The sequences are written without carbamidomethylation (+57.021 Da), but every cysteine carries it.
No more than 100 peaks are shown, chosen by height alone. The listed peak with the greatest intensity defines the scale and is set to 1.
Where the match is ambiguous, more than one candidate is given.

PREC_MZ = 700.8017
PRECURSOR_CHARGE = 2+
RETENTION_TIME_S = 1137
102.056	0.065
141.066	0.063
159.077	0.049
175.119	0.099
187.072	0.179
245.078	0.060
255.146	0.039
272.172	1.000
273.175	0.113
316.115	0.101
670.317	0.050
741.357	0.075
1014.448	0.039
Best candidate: ADEAGSEAGPEDPR [secure, 99%]
Precursor error: +2.6 ppm
Cleavages seen: 7 of 13
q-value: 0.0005
Protein: Fibrinogen alpha chain (FGA, A0A3Q2HTG2)
Residues: 690-703
Protein's organism: Equus caballus
Observed mass: 1399.589 Da
Specificity: one end was not made by the enzyme
Order taken from the database: A1-D2, G5-E7, G9-D12
Ions assigned: 175.119 y1, 272.172 y2, 670.317 y6, 741.357 y7, 1014.448 y10, 187.072 b2, 316.115 b3, 255.146 y2-NH3, 159.077 a2, 245.078 internal DE, 102.056 imm. E, 273.175 y2+i

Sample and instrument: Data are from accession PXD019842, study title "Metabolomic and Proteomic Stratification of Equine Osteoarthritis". Organism: Equus caballus. The sample: material: synovial fluid; extract: native (no depletion). Proteins were proteolysed with trypsin. Which instrument? Q Exactive.